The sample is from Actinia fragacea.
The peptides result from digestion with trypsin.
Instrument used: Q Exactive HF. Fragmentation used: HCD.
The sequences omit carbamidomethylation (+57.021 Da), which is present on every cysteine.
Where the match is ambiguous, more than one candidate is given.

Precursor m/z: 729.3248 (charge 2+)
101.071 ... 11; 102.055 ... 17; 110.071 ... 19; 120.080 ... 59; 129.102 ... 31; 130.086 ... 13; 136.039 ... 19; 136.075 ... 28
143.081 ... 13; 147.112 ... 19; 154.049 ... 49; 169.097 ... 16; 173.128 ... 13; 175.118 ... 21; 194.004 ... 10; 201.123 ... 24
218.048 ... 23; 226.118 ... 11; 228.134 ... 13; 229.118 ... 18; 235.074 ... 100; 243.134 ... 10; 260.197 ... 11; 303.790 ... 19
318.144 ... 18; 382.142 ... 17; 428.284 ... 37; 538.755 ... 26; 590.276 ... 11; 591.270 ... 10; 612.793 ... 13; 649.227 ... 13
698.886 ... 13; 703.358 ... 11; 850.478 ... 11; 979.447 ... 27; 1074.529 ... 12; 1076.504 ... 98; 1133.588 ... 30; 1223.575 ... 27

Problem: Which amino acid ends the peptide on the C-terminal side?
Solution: Lysine (K)

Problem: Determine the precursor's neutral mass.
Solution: The calculation (m/z − 1.00728) × 2 returns 1456.635 Da.

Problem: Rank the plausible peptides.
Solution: SM[Oxidation]FPCFDEPALK (confidence 99%)

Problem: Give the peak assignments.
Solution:
102.055: immonium E
120.080: immonium F
129.102: y1-H2O
130.086: y1-NH3
147.112: y1
169.097: int(PA)
235.074: b2
260.197: y2
318.144: b3-CH4SO
382.142: b3
428.284: y4
538.755: y9++
649.227: int(PCFDE)
979.447: y8
1076.504: y9
1223.575: y10

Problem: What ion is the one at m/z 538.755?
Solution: m/z 538.755, ion y9++, the last 9 residues (PCFDEPALK), charge 2+.